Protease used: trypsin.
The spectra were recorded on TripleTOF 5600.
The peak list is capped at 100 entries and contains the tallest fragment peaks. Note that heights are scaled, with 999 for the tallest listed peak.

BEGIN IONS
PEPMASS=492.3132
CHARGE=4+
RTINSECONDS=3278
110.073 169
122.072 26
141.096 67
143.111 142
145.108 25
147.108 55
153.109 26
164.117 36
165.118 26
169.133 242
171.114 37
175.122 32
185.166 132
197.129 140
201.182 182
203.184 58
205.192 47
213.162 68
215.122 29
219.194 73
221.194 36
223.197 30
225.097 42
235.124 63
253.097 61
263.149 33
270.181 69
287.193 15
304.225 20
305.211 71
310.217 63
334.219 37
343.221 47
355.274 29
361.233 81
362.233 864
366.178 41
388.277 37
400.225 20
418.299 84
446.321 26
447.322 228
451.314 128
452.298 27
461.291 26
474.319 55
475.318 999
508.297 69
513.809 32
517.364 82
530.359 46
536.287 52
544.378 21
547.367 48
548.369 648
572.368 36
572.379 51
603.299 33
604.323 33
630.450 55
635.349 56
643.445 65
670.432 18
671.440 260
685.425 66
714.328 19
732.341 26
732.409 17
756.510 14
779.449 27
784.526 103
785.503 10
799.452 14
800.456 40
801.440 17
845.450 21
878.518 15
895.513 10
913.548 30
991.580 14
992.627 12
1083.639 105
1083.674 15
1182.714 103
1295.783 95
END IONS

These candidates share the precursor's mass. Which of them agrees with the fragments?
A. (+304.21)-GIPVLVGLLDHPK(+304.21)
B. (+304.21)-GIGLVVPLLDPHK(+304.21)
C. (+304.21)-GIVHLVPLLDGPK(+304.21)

The answer is A. Totals of matched b and y ions: 15 for A, 8 for B and 4 for C.

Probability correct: 99%
Identified fragments: y1 at 451.314 | y2 at 548.369 | y3 at 685.425 | y3²⁺ at 343.221 | y4 at 800.456 | y5 at 913.548 | y6²⁺ at 513.809 | y7 at 1083.639 | y8 at 1182.714 | y9 at 1295.783 | b1 at 362.233 | b2 at 475.318 | b3 at 572.368 | b4 at 671.440 | b5 at 784.526 | y2-H2O at 530.359 | y5-H2O at 895.513 | a2 at 447.322 | a3 at 544.378 | a4 at 643.445 | internal PV-CO at 169.133 | internal GL at 171.114 | internal PV at 197.129 | internal LVG at 270.181 | internal LDH at 366.178 | imm. H at 110.073 | cleaved tag at 305.211